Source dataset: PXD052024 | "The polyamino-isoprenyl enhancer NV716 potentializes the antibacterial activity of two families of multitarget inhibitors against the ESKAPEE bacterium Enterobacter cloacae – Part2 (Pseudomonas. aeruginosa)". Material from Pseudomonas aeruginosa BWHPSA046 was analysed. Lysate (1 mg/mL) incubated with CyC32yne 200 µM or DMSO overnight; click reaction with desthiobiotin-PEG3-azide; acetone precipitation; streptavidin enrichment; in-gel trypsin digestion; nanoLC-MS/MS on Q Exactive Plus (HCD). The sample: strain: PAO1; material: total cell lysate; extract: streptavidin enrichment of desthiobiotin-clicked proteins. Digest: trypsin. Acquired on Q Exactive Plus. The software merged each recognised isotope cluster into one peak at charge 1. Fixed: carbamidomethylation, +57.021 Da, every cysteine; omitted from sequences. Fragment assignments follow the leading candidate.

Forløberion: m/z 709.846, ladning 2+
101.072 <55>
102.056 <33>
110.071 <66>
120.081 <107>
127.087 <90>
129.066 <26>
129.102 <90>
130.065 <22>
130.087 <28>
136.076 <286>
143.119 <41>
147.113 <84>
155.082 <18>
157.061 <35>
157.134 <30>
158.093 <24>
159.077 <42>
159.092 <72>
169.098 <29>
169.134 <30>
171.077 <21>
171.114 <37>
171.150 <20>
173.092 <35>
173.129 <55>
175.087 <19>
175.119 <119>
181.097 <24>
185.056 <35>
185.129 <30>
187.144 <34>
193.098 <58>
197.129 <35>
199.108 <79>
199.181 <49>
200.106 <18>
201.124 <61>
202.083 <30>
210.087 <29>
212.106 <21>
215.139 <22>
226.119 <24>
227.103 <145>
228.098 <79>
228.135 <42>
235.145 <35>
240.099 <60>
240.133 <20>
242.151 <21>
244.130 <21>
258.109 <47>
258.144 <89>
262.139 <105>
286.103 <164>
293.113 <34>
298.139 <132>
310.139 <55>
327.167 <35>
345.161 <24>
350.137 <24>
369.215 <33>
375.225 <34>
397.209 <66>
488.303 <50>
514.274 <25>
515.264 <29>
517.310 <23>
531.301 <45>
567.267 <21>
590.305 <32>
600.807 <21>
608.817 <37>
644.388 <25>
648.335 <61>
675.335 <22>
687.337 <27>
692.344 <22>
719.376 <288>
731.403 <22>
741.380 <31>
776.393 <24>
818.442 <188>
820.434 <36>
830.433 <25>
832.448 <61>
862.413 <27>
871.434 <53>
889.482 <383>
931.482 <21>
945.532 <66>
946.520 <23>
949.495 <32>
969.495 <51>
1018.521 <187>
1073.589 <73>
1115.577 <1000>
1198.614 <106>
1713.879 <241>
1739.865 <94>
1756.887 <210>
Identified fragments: 1115.58 [y10], 889.48 [y8], 719.38 [y6], 818.44 [y7], 1018.52 [y9], 286.10 [b3-18], 298.14 [int(PEA)], 1198.61 [y11-18], 262.14 [y2], 129.10 [y1-18], 147.11 [y1], 397.21 [int(PEAV)], 648.34 [y5], 488.30 [y4], 608.82 [y11(2+)], 185.06 [b2-18], 375.23 [y3], 102.06 [imm(E)], 130.09 [y1-17], 345.16 [int(ACL)], 244.13 [y2-18], 242.15 [int(AVA)]
Candidate sequences:
- DSTPEAVACLLDK	99%
PTMs: only the fixed ones
Formula: C59H99N15O23S
Bonds covered: 11 of 12
From protein: Molybdenum cofactor biosynthesis protein B (moaB2, Q9HZH7)
Protein positions: 86-98
Species: Pseudomonas aeruginosa
Neutral mass: 1417.677 Da
Residues whose order the peaks leave open: D1-S2